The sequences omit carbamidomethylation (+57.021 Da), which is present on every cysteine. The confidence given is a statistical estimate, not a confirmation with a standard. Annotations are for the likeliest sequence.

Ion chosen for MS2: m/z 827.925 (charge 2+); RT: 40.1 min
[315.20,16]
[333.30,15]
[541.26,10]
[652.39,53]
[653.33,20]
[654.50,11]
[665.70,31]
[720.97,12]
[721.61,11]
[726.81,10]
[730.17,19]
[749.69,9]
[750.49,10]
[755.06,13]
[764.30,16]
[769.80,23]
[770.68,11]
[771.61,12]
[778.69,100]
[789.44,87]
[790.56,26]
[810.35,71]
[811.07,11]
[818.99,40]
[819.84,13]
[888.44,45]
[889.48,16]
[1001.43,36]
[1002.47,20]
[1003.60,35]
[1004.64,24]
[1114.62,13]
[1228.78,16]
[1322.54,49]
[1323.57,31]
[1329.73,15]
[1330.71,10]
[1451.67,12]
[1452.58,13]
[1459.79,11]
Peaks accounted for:
- y3-H2O, 315.20
- y3, 333.30
- b5, 541.26
- y6, 652.39
- y6 M+1, 653.33
- y12^2, 665.70
- y13-H2O^2, 720.97
- y13^2, 730.17
- b7-NH3, 750.49
- b14^2, 755.06
- y14^2, 778.69
- y7, 789.44
- y7 M+1, 790.56
- prec-H2O^2, 818.99
- y8, 888.44
- y8 M+1, 889.48
- y9, 1001.43
- y9 M+1, 1002.47
- b9, 1003.60
- b9 M+1, 1004.64
- y10, 1114.62
- y11, 1228.78
- b12, 1322.54
- b12 M+1, 1323.57
- y12, 1329.73
- y12 M+1, 1330.71
- b13, 1451.67
- b13 M+1, 1452.58
Peptide: VPETNLLVHGFDEGK (confident, 99%)
Mods: none; Formula: C74H115N19O24; Theoretical neutral mass: 1653.8362 Da; Share of listed intensity explained: 79%; Bond coverage: 12 of 14; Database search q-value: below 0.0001; Residues the ladder does not order: G10-D12

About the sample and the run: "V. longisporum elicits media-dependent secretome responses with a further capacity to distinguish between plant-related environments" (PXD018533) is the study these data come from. The sample was taken from Verticillium longisporum. Sample details: strain: Vl43; material: culture supernatant (exoproteome); medium: simulated xylem medium; time: 4 days in test medium after 4 days pre-culture. Enzymatic digestion was performed using trypsin. Which instrument and fragmentation? LTQ Orbitrap Velos and CID. Fragments were measured at unit resolution, so match them within 0.5 m/z.